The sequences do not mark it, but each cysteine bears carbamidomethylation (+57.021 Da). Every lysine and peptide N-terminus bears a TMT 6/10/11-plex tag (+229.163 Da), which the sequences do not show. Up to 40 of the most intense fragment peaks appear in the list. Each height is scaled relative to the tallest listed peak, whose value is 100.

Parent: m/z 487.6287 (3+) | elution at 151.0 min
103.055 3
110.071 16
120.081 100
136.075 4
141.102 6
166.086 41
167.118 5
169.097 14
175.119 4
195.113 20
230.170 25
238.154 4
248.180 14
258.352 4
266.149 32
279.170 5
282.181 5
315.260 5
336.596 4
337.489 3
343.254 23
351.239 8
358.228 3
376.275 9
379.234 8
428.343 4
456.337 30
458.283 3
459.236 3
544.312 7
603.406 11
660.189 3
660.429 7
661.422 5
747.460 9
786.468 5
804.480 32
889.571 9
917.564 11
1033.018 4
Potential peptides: {"LLFGSGLPPALF": "very high"}
PTMs: only the fixed ones | Elemental formula: C70[13C]4H114N13[15N]O16 | Calculated monoisotopic mass: 1459.8642 Da | Matched intensity: 81% | Backbone bonds with an ion: 9 of 11 | Protein match: Proteasome assembly chaperone 2 (Psmg2, Q9EST4) | Position in protein: 253-264 | Precursor neutral mass: 1459.864 Da
Peak assignments:
120.081,F immonium
141.102,int PA-CO
166.086,y1
167.118,int PP-CO
169.097,int PA
195.113,int PP
230.170,intact tag
266.149,int PPA
279.170,y2
282.181,int PAL
315.260,a1
343.254,b1
379.234,int LPPA
428.343,a2
456.337,b2
544.312,y5
603.406,b3
660.429,b4
747.460,b5
786.468,b6-H2O
804.480,b6
889.571,a7
917.564,b7

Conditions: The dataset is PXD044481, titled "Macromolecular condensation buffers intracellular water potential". Sample species: Mus musculus. Sample conditions: material: primary lung fibroblasts; tmt channels: control, hypoosmotic, hyperosmotic, low temperature, high temperature (duplicates) mixed in one run. The digest was prepared with trypsin. Note that the data were acquired on Q Exactive with HCD fragmentation.